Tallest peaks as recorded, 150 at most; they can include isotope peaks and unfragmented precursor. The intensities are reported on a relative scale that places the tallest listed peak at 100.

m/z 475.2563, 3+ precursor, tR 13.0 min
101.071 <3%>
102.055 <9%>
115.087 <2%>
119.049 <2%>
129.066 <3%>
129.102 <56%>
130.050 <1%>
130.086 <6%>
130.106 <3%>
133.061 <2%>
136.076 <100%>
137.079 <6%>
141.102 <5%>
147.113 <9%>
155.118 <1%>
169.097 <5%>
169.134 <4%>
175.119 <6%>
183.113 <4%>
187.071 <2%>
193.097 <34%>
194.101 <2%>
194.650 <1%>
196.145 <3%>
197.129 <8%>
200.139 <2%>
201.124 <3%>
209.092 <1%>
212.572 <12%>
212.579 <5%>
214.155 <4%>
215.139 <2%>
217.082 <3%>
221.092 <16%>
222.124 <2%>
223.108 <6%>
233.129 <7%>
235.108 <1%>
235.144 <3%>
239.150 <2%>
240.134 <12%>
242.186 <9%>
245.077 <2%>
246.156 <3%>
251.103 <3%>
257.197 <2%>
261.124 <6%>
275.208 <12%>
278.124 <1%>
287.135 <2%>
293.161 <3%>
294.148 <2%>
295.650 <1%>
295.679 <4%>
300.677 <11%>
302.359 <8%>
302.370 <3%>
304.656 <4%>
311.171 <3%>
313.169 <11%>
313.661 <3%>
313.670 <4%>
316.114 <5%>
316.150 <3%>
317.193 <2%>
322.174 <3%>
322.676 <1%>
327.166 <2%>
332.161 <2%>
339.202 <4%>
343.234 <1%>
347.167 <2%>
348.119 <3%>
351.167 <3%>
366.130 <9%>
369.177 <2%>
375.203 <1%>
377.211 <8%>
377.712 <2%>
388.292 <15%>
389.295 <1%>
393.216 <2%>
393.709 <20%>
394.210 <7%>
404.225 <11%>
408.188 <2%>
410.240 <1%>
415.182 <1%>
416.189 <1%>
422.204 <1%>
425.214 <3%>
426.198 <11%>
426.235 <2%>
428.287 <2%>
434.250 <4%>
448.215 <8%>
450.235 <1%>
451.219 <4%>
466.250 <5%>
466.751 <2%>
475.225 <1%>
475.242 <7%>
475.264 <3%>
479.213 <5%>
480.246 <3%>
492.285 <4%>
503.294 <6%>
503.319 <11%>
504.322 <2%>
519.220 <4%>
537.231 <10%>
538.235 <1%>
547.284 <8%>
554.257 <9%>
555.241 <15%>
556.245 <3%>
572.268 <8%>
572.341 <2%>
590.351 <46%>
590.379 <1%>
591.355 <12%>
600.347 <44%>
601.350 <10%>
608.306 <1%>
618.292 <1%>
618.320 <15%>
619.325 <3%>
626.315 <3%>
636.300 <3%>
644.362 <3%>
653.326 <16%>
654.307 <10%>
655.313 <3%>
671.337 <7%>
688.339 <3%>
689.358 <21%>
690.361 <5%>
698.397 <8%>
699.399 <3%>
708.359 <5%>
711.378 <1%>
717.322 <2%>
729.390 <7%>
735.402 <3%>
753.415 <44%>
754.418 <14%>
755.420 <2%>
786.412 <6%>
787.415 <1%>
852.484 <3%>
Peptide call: QKADEVYSDLKK
How sure: 90%
Mods: none
Monoisotopic mass: 1422.7355 Da
Intensity explained: 52%
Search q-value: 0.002
Fragment annotation:
- 101.071: a1+
- 102.055: imm E
- 129.102: y1-H2O+
- 130.086: y1-NH3+
- 130.106: y1-H2O+ isotope
- 136.076: imm Y
- 137.079: imm Y isotope
- 147.113: y1+
- 187.071: int. AD
- 194.650: y3++
- 200.139: int. KA
- 217.082: int. DE-CO
- 223.108: int. YS-CO
- 239.150: b2-H2O+
- 240.134: b2-NH3+
- 242.186: int. LK
- 245.077: int. DE
- 251.103: int. YS
- 257.197: y2-H2O+
- 275.208: y2+
- 278.124: b5-NH3++
- 295.679: y5++
- 311.171: b3-NH3+
- 316.114: int. ADE
- 316.150: int. SDL
- 327.166: b6-H2O++
- 348.119: int. YSD-H2O
- 366.130: int. YSD
- 377.211: y6++
- 377.712: y6++ isotope
- 388.292: y3+
- 389.295: y3+ isotope
- 415.182: int. ADEV
- 425.214: b4-H2O+
- 426.198: b4-NH3+
- 479.213: int. EVYS
- 503.319: y4+
- 504.322: y4+ isotope
- 554.257: b5-H2O+
- 555.241: b5-NH3+
- 556.245: b5-NH3+ isotope
- 572.268: b5+
- 572.341: y5-H2O+
- 590.351: y5+
- 591.355: y5+ isotope
- 653.326: b6-H2O+
- 654.307: b6-NH3+
- 655.313: b6-NH3+ isotope
- 671.337: b6+
- 735.402: y6-H2O+
- 753.415: y6+
- 754.418: y6+ isotope
- 755.420: y6+ 2nd isotope
- 852.484: y7+

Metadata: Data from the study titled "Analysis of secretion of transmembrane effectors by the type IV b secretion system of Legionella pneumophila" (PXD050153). The sample comes from Legionella pneumophila. The enzyme used for digestion was trypsin. Instrument used: Q Exactive. Fragmentation used: HCD.